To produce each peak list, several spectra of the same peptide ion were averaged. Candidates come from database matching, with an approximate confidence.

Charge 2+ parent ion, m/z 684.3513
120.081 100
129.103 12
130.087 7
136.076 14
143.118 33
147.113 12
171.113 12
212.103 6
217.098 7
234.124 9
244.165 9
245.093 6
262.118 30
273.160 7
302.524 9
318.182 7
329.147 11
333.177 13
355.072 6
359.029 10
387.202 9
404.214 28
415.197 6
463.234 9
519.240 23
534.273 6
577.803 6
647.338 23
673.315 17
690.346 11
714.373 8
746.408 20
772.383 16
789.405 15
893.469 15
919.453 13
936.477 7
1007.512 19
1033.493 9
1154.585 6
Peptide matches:
1) GLFNFVK[+43.0058]DAGEK - 90%
2) [+43.0058]-GLFNFVKDAGEK - 5%
Chemical formula: C62H94N16O19
Monoisotopic mass: 1366.6881 Da
Bonds covered: 9 of 11
Source protein: Potassium binding protein Kbp (kbp, P0ADE6)
Position in protein: 2-13
Species: Escherichia coli
Peak identities for the first candidate: 120.08: immonium F, 129.10: y(1)-H2O, 130.09: y(1)-NH3, 143.12: a(2), 147.11: y(1), 171.11: b(2), 234.12: FN-CO internal, 262.12: FN internal, 318.18: b(3), 333.18: y(3), 404.21: y(4), 415.20: b(4)-NH3, 519.24: y(5), 673.32: y(6)-NH3, 690.35: y(6), 772.38: y(7)-NH3, 789.41: y(7), 919.45: y(8)-NH3, 936.48: y(8), 1033.49: y(9)-NH3

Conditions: Taxon: Escherichia coli. Fragmentation method: HCD.